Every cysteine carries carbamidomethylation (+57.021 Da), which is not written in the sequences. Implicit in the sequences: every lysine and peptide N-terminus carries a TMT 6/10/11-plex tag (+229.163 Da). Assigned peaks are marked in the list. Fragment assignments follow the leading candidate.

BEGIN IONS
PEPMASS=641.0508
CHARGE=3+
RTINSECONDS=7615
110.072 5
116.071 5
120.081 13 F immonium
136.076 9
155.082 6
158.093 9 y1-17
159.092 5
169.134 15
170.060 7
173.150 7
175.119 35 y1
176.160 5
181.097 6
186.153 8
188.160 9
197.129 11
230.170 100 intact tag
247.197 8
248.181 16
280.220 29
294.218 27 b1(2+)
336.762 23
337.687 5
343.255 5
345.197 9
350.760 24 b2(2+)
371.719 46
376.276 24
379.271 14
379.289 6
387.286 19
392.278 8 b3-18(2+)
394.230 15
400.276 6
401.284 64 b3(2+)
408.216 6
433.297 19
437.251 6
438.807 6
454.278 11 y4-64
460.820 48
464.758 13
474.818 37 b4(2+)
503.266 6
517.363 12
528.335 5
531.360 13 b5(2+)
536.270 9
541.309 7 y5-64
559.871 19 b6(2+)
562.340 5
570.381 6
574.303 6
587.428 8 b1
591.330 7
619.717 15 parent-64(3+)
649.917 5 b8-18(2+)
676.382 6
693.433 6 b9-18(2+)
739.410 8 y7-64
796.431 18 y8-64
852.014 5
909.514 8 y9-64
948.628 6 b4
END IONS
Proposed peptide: KITFIGPTSPVM(ox)R (confident, 99%)
Chemical formula: C82[13C]8H151N19[15N]2O22S; Calculated mass: 1920.1272 Da; Precursor mass error: +1.7 ppm; Matched intensity: 48%; Bonds covered: 7 of 12; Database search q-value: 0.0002; Neutral mass: 1920.131 Da; Residues whose order the peaks leave open: P7-M12

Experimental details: The sample comes from Emiliania huxleyi. The peptides result from digestion with trypsin. Acquisition details: instrument Q Exactive HF, fragmentation HCD.